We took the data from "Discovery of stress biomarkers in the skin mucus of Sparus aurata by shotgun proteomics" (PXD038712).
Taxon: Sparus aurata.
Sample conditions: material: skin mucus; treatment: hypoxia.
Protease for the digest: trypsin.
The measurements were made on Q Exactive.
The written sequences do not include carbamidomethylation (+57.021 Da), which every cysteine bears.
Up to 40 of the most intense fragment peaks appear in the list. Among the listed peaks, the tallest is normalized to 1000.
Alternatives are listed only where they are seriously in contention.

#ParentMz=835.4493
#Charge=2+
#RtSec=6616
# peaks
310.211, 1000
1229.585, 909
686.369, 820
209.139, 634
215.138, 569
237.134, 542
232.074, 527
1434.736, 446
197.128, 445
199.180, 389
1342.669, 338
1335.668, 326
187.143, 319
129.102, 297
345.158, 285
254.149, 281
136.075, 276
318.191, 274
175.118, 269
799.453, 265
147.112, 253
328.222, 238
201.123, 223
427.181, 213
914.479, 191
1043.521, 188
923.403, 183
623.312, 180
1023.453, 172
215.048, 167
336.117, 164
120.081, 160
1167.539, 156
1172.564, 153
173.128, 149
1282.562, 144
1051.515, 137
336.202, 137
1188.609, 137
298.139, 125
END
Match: ITIIGEEDLPAEEIK (confidence 99%)
Mods: none
Elemental formula: C74H124N16O27
Precursor mass error: +1.1 ppm
Share of listed intensity explained: 50%
Cleavages seen: 9 of 14
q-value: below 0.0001
Protein's organism: Sparus aurata
Residues the ladder does not order: I1-T2, P10-I14
Fragment assignments:
m/z 129.10: y1-H2O+
m/z 147.11: y1+
m/z 187.14: a2+
m/z 197.13: b2-H2O+
m/z 215.14: b2+
m/z 298.14: int PAE
m/z 310.21: b3-H2O+
m/z 328.22: b3+
m/z 427.18: int PAEE
m/z 686.37: y6+
m/z 799.45: y7+
m/z 914.48: y8+
m/z 1043.52: y9+
m/z 1172.56: y10+
m/z 1229.59: y11+
m/z 1342.67: y12+